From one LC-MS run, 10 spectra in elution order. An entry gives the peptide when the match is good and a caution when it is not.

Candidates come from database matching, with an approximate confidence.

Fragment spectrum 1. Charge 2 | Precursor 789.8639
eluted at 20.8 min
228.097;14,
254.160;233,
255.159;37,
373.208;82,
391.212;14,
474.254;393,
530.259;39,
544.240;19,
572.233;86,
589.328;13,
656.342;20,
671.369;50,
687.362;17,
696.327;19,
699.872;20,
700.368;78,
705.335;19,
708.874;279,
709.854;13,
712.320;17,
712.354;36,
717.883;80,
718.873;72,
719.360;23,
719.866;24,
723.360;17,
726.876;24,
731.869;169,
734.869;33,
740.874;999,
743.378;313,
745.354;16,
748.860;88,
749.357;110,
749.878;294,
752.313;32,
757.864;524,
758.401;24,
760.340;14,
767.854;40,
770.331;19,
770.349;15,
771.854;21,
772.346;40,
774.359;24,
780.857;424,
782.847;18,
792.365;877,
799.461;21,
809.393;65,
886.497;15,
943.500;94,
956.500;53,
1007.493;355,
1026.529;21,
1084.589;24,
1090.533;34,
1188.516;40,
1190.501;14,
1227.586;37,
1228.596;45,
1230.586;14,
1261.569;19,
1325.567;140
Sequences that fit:
#1 RPHT[+79.9663]PTPGIYM[+15.9949]GR - likely, 70%
#2 something unlisted - unlikely, 30%
Observed mass: 1577.713 Da
Assignments: b2 = 254.160; b3-H2O = 373.208; b4-H3PO4 = 474.254; a4 = 544.240; b4 = 572.233; precursor-H3PO4++ = 740.874; b6-H2O = 752.313; precursor-CH4SO++ = 757.864; b6 = 770.331; precursor-H2O++ = 780.857; y7-NH3 = 792.365; y7 = 809.393; y9-CH4SO = 943.500; y9 = 1007.493; y10-H3PO4 = 1090.533; y10 = 1188.516; y11-H3PO4 = 1227.586; y11-H3PO4 iso1 = 1228.596; y11-CH4SO = 1261.569; y11 = 1325.567

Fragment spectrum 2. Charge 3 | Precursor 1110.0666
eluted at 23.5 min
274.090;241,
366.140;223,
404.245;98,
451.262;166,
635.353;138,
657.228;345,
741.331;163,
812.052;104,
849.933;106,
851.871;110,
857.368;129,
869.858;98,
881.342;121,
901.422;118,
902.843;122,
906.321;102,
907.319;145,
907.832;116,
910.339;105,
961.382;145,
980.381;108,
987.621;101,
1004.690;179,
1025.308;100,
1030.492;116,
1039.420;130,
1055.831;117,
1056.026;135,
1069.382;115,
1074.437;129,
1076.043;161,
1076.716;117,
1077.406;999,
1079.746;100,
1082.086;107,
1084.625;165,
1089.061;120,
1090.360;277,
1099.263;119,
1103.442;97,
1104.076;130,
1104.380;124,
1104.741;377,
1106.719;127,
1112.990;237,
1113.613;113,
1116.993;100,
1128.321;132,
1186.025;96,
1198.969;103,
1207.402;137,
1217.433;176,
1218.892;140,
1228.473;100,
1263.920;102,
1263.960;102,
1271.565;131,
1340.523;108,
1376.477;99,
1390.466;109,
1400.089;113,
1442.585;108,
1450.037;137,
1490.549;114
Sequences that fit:
#1 HVTLPSS[+79.9663]PRS[+79.9663]NT[+79.9663]PM[+15.9949]GDKDDDDDDDADEK - unlikely, 25%
#2 something unlisted - likely, 75%
Observed mass: 3327.178 Da
Assignments: b4 = 451.262; b6 = 635.353; b14++ = 881.342; y16++ = 906.321; precursor-H3PO4+++ = 1077.406; precursor-H2O+++ = 1104.076; precursor-NH3+++ = 1104.380; y21++ = 1263.920; b23++ = 1376.477; y24-H3PO4++ = 1390.466

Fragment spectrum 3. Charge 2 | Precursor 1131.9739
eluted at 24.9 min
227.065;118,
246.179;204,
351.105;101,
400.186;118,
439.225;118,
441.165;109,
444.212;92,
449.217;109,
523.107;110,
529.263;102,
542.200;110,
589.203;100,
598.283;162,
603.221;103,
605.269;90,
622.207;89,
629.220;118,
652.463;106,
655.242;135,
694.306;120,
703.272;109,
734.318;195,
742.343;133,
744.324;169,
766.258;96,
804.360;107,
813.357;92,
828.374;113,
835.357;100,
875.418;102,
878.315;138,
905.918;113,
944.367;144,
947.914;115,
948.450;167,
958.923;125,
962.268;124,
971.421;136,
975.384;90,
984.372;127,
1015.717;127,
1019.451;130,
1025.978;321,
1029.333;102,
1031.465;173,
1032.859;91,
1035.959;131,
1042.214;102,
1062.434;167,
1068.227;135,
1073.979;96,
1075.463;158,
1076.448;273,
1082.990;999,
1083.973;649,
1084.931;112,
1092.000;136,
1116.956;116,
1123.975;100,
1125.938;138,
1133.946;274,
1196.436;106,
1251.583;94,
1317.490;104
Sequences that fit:
#1 DGVKES[+79.9663]TESSNTTIEDEDVK - possible, 45%
#2 DGVKESTES[+79.9663]SNTTIEDEDVK - unlikely, 20%
#3 DGVKESTESS[+79.9663]NTTIEDEDVK - unlikely, 10%
#4 DGVKEST[+79.9663]ESSNTTIEDEDVK - unlikely, 10%
#5 something unlisted - unlikely, 15%
Species: Homo sapiens | Observed mass: 2261.933 Da
Assignments, assuming the first: y2 = 246.179; b5 = 529.263; b10-NH3++ = 542.200; b6-H3PO4 = 598.283; y5 = 605.269; y6 = 734.318; b8-H3PO4 = 828.374; y8 = 948.450; precursor-H3PO4++ = 1082.990; b11-H2O = 1196.436

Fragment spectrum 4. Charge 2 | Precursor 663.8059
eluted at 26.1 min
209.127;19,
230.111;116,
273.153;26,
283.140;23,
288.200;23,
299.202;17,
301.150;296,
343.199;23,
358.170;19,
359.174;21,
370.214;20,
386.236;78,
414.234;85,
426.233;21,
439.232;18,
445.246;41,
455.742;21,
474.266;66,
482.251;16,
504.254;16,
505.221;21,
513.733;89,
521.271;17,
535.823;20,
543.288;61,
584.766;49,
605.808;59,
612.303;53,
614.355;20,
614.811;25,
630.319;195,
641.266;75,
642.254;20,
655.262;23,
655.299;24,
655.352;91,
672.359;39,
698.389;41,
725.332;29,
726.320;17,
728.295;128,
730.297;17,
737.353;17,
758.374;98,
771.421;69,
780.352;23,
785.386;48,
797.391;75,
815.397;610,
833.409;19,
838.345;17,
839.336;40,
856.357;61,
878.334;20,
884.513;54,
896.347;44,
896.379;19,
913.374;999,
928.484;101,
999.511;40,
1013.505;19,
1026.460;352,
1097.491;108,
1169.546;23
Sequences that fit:
#1 SAAAIGQSS[+79.9663]GELR - confident, 98%
Precursor mass error: -0.3 ppm | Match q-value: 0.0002 | Species: Homo sapiens | Observed mass: 1325.597 Da
Assignments: b3 = 230.111; a4 = 273.153; b4-H2O = 283.140; y2 = 288.200; b4 = 301.150; a5 = 386.236; b5 = 414.234; y4 = 474.266; y9-NH3++ = 505.221; y9++ = 513.733; y5-H3PO4 = 543.288; y11++ = 584.766; precursor-H3PO4++ = 614.811; y6-H3PO4 = 630.319; y5 = 641.266; precursor-NH3++ = 655.299; y6 = 728.295; y7-H3PO4 = 758.374; y8-H3PO4 = 815.397; y7-H2O = 838.345; y7-NH3 = 839.336; y7 = 856.357; y8-NH3 = 896.347; y8 = 913.374; y9-H3PO4 = 928.484; y10-H3PO4 = 999.511; y9 = 1026.460; y10 = 1097.491

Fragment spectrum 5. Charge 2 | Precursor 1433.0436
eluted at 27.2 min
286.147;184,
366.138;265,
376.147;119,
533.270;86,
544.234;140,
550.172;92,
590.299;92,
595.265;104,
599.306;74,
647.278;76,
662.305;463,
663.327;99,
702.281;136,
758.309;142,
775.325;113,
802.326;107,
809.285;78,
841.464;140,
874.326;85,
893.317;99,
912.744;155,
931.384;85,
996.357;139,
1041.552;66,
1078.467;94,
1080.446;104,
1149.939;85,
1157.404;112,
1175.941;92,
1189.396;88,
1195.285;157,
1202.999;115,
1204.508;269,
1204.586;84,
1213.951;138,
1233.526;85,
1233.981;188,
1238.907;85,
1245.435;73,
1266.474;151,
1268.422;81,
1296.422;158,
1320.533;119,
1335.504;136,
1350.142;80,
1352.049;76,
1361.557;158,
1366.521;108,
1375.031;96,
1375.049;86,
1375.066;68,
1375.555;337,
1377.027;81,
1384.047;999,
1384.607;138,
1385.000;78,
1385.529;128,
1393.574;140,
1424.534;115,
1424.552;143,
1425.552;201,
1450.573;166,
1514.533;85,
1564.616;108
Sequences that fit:
#1 REEEEEEEGSIMN[+0.9840]GS[+79.9663]TAEDEEQTR - probable, 85%
#2 something unlisted - unlikely, 15%
Precursor mass error: -3.1 ppm | Species: Homo sapiens | Observed mass: 2864.073 Da
Assignments: b2 = 286.147; y4 = 533.270; b4 = 544.234; y5 = 662.305; b6 = 802.326; b17-H3PO4++ = 931.384; y9 = 1078.467; y11-H3PO4 = 1204.508; precursor-H3PO4++ = 1384.047; precursor-NH3++ = 1424.534; y13-H3PO4 = 1450.573

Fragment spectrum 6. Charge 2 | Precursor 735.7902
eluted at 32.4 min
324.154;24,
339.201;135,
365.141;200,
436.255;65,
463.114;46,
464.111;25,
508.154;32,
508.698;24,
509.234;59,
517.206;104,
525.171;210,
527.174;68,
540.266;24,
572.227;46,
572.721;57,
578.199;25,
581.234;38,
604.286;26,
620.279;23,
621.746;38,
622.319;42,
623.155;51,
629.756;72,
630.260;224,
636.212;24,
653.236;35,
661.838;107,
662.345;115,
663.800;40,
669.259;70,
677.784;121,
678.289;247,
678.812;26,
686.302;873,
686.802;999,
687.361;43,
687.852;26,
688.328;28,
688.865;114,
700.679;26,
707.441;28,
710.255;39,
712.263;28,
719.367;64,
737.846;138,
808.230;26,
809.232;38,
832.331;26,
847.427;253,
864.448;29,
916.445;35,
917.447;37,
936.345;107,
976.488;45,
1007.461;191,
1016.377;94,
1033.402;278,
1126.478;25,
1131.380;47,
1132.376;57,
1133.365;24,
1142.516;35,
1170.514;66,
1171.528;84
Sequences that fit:
#1 LPQPPEGQC[+57.0215]YS[+79.9663]N as its M+1 isotope - likely, 75%
#2 something unlisted - unlikely, 25%
Observed mass: 1469.566 Da (M+1 peak)
Assignments: internal PPE = 324.154; b3 = 339.201; y3-H3PO4 = 365.141; b4 = 436.255; y3 = 463.114; internal PPEGQ = 509.234; y4-H3PO4 = 525.171; y4 = 623.155; y5-H3PO4 = 653.236; b6 = 662.345; internal PPEGQC[+57.0215] = 669.259; precursor-H3PO4++ = 686.302; precursor-H3PO4++ iso1 = 686.802; y6-H3PO4 = 710.255; b7 = 719.367; y6 = 808.230; y6 iso1 = 809.232; b8 = 847.427; y8-H3PO4 = 936.345; b9 = 1007.461; y9-H3PO4 = 1033.402; y9 = 1131.380; y9 iso1 = 1132.376; b10 = 1170.514

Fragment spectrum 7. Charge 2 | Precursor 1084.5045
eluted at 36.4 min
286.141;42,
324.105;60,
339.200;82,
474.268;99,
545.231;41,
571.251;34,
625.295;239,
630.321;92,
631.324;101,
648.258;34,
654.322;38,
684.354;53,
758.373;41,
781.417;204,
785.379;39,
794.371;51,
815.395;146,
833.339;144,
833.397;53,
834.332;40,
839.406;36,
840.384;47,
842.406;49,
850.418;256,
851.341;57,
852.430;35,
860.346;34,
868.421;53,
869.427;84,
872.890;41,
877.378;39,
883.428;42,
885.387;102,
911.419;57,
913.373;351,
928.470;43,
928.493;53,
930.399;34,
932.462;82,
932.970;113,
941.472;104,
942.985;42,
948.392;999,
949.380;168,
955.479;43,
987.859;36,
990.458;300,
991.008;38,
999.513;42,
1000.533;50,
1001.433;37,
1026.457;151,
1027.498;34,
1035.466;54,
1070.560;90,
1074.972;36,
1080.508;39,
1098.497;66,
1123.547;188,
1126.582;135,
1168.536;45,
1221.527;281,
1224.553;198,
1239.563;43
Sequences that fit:
#1 STPLQGGSNSAAAIGQSS[+79.9663]GELR - possible, 60%
#2 STPLQGGSNSAAAIGQS[+79.9663]SGELR - possible, 40%
Species: Homo sapiens | Observed mass: 2166.994 Da
Assignments, assuming the first: b3 = 286.141; internal PLQ = 339.200; y4 = 474.268; y6-H3PO4 = 630.321; y7-H3PO4 = 758.373; y8-H3PO4 = 815.395; b9 = 842.406; y18++ = 885.387; b10-H2O = 911.419; y8 = 913.373; y9-H3PO4 = 928.493; y20-H3PO4++ = 941.472; y20++ = 990.458; y10-H3PO4 = 999.513; y9 = 1026.457; y11-H3PO4 = 1070.560; y11 = 1168.536; y12 = 1239.563

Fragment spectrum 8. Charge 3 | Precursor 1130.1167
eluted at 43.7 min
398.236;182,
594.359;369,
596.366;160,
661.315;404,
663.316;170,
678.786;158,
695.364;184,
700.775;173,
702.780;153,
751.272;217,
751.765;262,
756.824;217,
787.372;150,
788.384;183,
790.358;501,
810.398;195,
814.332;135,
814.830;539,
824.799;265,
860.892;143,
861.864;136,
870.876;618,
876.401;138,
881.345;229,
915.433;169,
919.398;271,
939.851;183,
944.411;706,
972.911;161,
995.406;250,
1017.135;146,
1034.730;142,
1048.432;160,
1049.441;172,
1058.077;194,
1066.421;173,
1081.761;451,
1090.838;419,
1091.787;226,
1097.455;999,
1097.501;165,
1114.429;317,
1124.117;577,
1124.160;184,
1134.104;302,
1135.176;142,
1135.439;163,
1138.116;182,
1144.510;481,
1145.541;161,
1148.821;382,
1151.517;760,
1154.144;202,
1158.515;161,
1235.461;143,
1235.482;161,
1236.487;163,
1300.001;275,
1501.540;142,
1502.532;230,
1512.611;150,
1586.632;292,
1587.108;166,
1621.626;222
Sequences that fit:
#1 KPATPAEDDEDDDIDLFGS[+79.9663]DNEEEDKEAAQ - probable, 90%
Precursor mass error: -0.8 ppm | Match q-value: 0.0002 | Species: Homo sapiens | Observed mass: 3387.328 Da
Assignments: b4 = 398.236; y6 = 661.315; b7 = 695.364; y13++ = 751.272; b14++ = 756.824; y7 = 790.358; b8 = 810.398; b15++ = 814.332; y14++ = 824.799; b16-H2O++ = 861.864; b16++ = 870.876; y15++ = 881.345; y8 = 919.398; b17++ = 944.411; b18++ = 972.911; y17++ = 995.406; y9 = 1048.432; y9 iso1 = 1049.441; precursor-H3PO4+++ = 1097.455; precursor-H2O+++ = 1124.117; b22++ = 1235.482; b23++ = 1300.001; y13 = 1501.540; y13 iso1 = 1502.532; b14 = 1512.611; b29++ = 1621.626

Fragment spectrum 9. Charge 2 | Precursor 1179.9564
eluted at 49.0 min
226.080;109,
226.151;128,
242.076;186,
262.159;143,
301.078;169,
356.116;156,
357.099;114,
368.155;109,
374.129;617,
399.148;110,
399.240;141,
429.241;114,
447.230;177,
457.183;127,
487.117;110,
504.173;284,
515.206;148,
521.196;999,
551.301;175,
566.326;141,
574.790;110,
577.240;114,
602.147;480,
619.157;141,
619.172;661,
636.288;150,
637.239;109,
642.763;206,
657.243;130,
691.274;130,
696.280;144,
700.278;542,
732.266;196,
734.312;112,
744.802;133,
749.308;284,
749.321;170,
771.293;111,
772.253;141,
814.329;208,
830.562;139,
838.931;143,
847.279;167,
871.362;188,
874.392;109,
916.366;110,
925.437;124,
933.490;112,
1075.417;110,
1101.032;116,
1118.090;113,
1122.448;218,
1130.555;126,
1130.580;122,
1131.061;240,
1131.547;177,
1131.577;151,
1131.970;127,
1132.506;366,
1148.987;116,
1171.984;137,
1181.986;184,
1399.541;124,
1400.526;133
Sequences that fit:
#1 KPATPAEDDEDDDIDLFGS[+79.9663]DN - probable, 90%
Precursor mass error: -3.3 ppm | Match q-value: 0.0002 | Species: Homo sapiens | Observed mass: 2357.898 Da
Assignments: b2 = 226.151; y4-H3PO4 = 374.129; internal FGS[+79.9663]D = 487.117; y5-H3PO4 = 521.196; b6 = 566.326; y5-NH3 = 602.147; y5 = 619.172; b12++ = 642.763; b13-H2O++ = 691.274; b13++ = 700.278; y6 = 732.266; y7-H3PO4 = 749.308; b15++ = 814.329; y7 = 847.279; b9 = 925.437; b13 = 1399.541

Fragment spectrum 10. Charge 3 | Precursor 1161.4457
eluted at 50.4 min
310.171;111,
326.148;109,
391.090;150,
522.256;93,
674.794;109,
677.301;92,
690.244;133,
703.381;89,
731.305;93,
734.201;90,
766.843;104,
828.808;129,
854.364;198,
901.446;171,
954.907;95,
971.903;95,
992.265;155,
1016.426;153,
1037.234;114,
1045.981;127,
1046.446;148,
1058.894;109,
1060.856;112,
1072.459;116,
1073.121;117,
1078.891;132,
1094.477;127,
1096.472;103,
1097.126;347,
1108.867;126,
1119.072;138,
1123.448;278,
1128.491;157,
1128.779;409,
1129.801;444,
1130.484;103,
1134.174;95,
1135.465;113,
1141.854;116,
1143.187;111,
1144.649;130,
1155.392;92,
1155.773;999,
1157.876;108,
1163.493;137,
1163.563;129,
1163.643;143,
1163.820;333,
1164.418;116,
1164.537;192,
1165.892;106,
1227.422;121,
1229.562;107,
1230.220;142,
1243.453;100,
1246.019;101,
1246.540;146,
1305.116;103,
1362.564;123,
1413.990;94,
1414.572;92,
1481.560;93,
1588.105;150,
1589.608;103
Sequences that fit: no reliable match
Observed mass: 3481.315 Da

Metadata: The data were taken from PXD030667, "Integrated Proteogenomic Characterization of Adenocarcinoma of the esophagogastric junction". Organism(s): Homo sapiens. Digestion protease: trypsin. Instrument of acquisition: autoflex.